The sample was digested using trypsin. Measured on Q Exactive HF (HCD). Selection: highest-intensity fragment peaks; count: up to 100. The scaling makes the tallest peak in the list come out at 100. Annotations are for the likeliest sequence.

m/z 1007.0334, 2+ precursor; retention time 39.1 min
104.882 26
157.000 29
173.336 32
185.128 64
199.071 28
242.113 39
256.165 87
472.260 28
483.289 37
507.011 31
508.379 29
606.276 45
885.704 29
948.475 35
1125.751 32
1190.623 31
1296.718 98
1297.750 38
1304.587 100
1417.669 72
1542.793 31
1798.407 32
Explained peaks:
b2	185.128
b3	256.165
y5	606.276
y8	948.475
y12	1304.587
y13	1417.669
Candidate sequences:
#1 AIAIAGVIGGQNTQIDNETK (fairly high)
Explained intensity: 41%
Bond coverage: 6 of 19
Observed mass: 2012.052 Da
Order not fixed by the main ion series: A1-I2, I4-V7, G9-N12, T13-I15, D16-K20